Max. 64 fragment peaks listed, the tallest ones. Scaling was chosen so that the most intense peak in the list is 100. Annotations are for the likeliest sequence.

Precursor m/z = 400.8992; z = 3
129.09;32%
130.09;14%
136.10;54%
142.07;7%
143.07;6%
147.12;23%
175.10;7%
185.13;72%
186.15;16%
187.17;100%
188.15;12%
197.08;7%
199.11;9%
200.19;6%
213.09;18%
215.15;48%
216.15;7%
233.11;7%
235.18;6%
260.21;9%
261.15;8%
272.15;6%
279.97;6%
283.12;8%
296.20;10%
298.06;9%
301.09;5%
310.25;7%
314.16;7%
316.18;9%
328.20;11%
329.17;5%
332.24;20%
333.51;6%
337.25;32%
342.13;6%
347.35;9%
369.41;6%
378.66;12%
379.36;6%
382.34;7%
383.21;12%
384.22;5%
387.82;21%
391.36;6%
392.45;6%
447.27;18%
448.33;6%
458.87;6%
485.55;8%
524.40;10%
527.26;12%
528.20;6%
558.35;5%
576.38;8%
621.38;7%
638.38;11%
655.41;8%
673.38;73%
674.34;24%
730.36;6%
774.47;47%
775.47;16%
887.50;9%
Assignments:
ion	m/z
y1 +K	147.12
y3 +GK	332.24
y4 +D	447.27
y5 +E	576.38
y6 +P	673.38
y6++	337.25
y7 +T	774.47
y7++	387.82
y8 +L	887.50
b2 +VI	213.09
y1-H2O	129.09
y5-H2O	558.35
y6-H2O++	328.20
b3-H2O	296.20
a2	185.13
y4 M+1	448.33
y6 M+1	674.34
y7 M+1	775.47
Best candidate: VITLTPEDGKK
Certainty: 0.99
PTMs: none | Precursor mass error: -0.3 ppm | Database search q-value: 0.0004 | Protein match: SLH domain-containing protein (Ccel_3398, B8I1Q1) | Precursor neutral mass: 1199.676 Da | Stretches of unproven order: V1-I2, G9-K10

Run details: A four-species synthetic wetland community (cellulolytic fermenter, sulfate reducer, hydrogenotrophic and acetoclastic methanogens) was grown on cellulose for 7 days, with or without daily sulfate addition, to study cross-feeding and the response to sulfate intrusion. Sample details: organism: Ruminiclostridium cellulolyticum + Desulfovibrio vulgaris + Methanospirillum hungatei + Methanosaeta concilii; strain: H10 + Hildenborough + JF-1 + GP6; material: cells (quad-culture cell pellet); medium: modified VM medium with 10 g/L cellulose. Enzyme: trypsin. Instrument: LTQ Orbitrap Elite, HCD. Fragment masses are of low resolution, good to about 0.5 m/z.